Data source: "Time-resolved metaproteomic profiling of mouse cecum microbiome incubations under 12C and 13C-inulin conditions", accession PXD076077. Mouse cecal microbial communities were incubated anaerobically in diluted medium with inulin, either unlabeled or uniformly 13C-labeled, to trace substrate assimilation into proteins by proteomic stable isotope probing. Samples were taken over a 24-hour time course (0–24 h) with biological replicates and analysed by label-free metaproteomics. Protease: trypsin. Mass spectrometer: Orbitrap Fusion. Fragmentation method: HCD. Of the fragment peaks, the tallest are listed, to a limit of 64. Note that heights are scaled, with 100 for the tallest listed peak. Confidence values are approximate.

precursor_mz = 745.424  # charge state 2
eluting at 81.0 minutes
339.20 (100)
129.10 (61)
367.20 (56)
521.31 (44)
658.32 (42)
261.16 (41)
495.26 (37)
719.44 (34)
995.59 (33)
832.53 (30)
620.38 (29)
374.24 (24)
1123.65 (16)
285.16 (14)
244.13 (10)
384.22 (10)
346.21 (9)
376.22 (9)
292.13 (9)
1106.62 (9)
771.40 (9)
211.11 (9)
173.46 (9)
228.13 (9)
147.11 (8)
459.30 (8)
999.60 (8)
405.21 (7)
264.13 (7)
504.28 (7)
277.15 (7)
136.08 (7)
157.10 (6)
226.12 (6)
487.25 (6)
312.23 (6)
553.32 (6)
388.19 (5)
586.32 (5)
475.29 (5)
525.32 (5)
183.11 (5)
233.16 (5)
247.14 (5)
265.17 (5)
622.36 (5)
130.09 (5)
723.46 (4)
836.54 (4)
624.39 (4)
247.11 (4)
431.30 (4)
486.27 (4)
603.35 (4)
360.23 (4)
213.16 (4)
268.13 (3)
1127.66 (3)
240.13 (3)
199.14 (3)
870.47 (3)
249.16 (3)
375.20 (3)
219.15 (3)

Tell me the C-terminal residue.
K (lysine).

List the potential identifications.
(-17.03)-QVGVQYIVVFLNK
Probability: 99%

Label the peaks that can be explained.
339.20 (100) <a4>
129.10 (61) <y1-H2O>
367.20 (56) <b4>
521.31 (44) <y4>
658.32 (42) <b6>
261.16 (41) <y2>
495.26 (37) <b5>
719.44 (34) <y6>
995.59 (33) <y8>
832.53 (30) <y7>
620.38 (29) <y5>
374.24 (24) <y3>
1123.65 (16) <y9>
285.16 (14) <int. GVQ>
244.13 (10) <y2-NH3>
384.22 (10) <int. VGVQ>
346.21 (9) <int. VVF>
376.22 (9) <int. YIV>
292.13 (9) <int. QY>
1106.62 (9) <y9-NH3>
771.40 (9) <b7>
211.11 (9) <b2>
173.46 (9) <?>
228.13 (9) <int. VQ>
147.11 (8) <y1>
459.30 (8) <int. IVVF>
999.60 (8) <?>
405.21 (7) <int. QYI>
264.13 (7) <int. QY-CO>
504.28 (7) <y4-NH3>
277.15 (7) <int. YI>
136.08 (7) <imm(Y)>
157.10 (6) <int. VG>
226.12 (6) <?>
487.25 (6) <?>
312.23 (6) <int. IVV>
553.32 (6) <?>
388.19 (5) <?>
586.32 (5) <?>
475.29 (5) <int. YIVV>
525.32 (5) <?>
183.11 (5) <a2>
233.16 (5) <?>
247.14 (5) <int. VF>
265.17 (5) <?>
622.36 (5) <?>
130.09 (5) <y1-NH3>
723.46 (4) <?>
836.54 (4) <?>
624.39 (4) <?>
247.11 (4) <?>
431.30 (4) <?>
486.27 (4) <?>
603.35 (4) <y5-NH3>
360.23 (4) <y6++>
213.16 (4) <int. IV>
268.13 (3) <b3>
1127.66 (3) <?>
240.13 (3) <a3>
199.14 (3) <int. VV>
870.47 (3) <b8>
249.16 (3) <int. YI-CO>
375.20 (3) <int. FLN>
219.15 (3) <int. VF-CO>

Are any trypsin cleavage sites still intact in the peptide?
Missed cleavages: none.

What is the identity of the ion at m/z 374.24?
You are looking at y3 at m/z 374.24, which corresponds to the last 3 residues (LNK), charge 1+.